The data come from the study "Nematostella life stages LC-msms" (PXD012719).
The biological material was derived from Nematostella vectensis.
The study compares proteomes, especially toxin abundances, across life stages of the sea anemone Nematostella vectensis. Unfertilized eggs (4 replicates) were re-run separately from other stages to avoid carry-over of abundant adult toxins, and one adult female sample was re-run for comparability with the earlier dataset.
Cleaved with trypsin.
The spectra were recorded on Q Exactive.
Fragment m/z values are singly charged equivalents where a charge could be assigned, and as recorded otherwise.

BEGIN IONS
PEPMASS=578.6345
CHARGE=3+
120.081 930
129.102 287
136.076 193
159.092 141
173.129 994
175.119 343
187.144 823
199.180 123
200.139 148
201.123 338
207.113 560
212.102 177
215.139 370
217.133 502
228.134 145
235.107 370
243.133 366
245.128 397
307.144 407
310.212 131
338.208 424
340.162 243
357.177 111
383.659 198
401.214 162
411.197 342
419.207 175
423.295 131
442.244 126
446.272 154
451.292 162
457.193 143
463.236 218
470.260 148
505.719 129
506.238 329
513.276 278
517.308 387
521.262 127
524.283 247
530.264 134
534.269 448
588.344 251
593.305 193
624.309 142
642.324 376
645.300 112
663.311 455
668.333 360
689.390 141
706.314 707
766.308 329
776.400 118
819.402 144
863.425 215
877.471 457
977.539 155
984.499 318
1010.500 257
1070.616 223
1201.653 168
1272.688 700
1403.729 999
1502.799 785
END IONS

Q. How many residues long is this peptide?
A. 16 residues.

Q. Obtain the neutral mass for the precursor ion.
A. Mass (neutral) 1732.882 Da, computed as (m/z − 1.00728) × 3.

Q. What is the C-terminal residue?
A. The residue is lysine (K).

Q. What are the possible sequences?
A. TVPNQAIFSIEAGVC[+57.0215]K 0.99

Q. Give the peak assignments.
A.
  120.081 imm. F
  129.102 y1-18
  173.129 a2
  201.123 b2
  228.134 AGV internal
  307.144 y2
  340.162 PNQ internal
  357.177 EAGV internal
  411.197 PNQA internal
  463.236 y4
  524.283 PNQAI internal
  534.269 y5
  593.305 b6-18
  645.300 y6-18
  663.311 y6
  776.400 y7
  863.425 y8
  1010.500 y9

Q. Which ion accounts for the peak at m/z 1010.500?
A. m/z 1010.500 = y9; the last 9 residues (FSIEAGVCK), charge 1+.